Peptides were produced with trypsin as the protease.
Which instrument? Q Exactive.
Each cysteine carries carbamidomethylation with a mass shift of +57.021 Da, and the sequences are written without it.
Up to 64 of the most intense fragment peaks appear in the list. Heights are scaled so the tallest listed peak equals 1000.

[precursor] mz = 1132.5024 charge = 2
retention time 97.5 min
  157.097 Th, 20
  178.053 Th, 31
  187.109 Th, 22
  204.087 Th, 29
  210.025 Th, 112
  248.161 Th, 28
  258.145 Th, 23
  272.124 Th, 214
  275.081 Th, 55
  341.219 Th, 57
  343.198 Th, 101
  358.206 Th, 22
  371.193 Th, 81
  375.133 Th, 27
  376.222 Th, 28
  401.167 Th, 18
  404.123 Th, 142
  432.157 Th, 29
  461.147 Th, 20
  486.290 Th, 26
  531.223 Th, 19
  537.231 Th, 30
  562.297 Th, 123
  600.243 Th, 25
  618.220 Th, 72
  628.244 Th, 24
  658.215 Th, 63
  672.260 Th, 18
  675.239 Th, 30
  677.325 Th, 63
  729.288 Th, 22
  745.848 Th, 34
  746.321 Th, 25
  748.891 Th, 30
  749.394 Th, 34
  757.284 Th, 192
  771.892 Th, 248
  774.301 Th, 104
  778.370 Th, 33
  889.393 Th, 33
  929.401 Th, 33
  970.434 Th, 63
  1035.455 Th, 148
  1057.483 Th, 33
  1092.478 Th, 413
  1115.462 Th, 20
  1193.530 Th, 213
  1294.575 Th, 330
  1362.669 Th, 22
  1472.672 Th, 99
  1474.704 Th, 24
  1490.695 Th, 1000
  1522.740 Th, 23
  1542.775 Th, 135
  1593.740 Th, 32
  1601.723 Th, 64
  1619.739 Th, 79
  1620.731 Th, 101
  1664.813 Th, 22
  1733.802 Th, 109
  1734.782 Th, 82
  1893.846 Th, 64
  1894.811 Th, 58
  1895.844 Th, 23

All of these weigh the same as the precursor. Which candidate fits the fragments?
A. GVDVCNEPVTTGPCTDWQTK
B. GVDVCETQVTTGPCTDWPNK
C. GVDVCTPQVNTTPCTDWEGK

Chosen: A (GVDVCNEPVTTGPCTDWQTK).

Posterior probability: 0.99
Fragment matches: y2 = 248.16 | y3 = 376.22 | y4 = 562.30 | y5 = 677.33 | y6 = 778.37 | y8 = 1035.46 | y9 = 1092.48 | y10 = 1193.53 | y11 = 1294.58 | y13 = 1490.70 | y13++ = 745.85 | y14 = 1619.74 | y15 = 1733.80 | b2 = 157.10 | b3 = 272.12 | b4 = 371.19 | b5 = 531.22 | b7 = 774.30 | b9 = 970.43 | y3-H2O = 358.21 | y13-H2O = 1472.67 | y14-H2O = 1601.72 | b6-NH3 = 628.24 | b7-NH3 = 757.28 | a4 = 343.20 | internal CN = 275.08 | internal DVC = 375.13 | internal CNE = 404.12 | y14 isotope = 1620.73